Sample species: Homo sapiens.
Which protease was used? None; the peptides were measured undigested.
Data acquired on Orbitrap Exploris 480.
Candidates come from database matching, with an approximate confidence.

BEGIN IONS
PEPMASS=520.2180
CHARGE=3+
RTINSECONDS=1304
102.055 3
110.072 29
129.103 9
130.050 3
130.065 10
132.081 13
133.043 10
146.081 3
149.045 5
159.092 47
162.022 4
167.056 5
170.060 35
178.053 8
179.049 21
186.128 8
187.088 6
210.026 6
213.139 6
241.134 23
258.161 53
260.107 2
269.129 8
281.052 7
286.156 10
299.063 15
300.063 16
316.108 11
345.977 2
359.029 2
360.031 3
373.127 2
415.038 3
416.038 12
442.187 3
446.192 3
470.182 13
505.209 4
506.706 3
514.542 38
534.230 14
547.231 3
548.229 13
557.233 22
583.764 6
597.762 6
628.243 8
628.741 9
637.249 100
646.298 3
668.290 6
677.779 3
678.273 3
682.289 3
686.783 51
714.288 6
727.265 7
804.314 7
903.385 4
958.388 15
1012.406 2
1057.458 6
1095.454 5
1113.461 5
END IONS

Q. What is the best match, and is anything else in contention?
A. WVC[+57.0215]TERPC[+57.0215]PGHC[+57.0215]
Reliability: confident

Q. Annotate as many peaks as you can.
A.
* 179.049 = y(1)
* 316.108 = y(2)
* 373.127 = y(3)
* 470.182 = y(4)
* 727.265 = y(6)
* 442.187 = y(7)^2
* 1012.406 = y(8)
* 506.706 = y(8)^2
* 1113.461 = y(9)
* 557.233 = y(9)^2
* 637.249 = y(10)^2
* 686.783 = y(11)^2
* 286.156 = b(2)
* 547.231 = b(4)
* 1095.454 = y(9)-H2O
* 548.229 = y(9)-H2O^2
* 628.243 = y(10)-H2O^2
* 628.741 = y(10)-NH3^2
* 677.779 = y(11)-H2O^2
* 678.273 = y(11)-NH3^2
* 682.289 = b(11)-NH3^2
* 258.161 = a(2)
* 514.542 = precursor-NH3^3
* 260.107 = int. VC[+57.0215]
* 102.055 = immonium E
* 110.072 = immonium H
* 133.043 = immonium C(cam)
* 159.092 = immonium W

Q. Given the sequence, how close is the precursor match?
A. Theoretical m/z = 520.2165, thus error = +3.0 ppm.

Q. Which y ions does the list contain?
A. y1, y2, y3, y4, y6, y7, y8, y9, y10 and y11.

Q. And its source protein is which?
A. Mucin-6 (MUC6, Q6W4X9), residues 386 to 397.